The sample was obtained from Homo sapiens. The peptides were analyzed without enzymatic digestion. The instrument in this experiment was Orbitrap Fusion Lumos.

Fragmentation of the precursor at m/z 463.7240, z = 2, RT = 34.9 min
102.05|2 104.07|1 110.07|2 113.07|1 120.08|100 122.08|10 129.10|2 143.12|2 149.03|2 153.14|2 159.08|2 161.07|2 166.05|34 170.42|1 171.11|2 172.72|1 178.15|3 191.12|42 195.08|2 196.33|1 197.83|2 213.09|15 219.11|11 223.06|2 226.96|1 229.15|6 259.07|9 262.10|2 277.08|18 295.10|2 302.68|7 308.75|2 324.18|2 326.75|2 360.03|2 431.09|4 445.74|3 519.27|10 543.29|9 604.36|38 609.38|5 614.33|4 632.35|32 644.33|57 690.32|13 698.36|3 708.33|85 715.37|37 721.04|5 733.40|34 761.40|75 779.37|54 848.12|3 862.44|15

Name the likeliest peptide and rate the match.
FASRGIEM[Oxidation] (prob. 0.99)

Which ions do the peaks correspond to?
immonium E	102.05
immonium F	120.08
int(GI-CO)	143.12
int(AS)	159.08
y1	166.05
int(GI)	171.11
a2	191.12
b2	219.11
y2-H2O	277.08
y2	295.10
b5	519.27
a6	604.36
b6	632.35
y6-CH4SO	644.33
y6-H2O	690.32
y6	708.33
y7-CH4SO	715.37
a7	733.40
b7	761.40
y7	779.37

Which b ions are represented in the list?
b2, b5, b6 and b7.

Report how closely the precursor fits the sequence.
The deviation from the calculated m/z of 463.7237 is +0.7 ppm.

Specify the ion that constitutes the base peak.
The peak at m/z 120.08 is immonium F: the immonium ion of phenylalanine.

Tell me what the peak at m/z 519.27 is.
The peak at m/z 519.27 is the ion b5, which here means the first 5 residues (FASRG), charge 1+.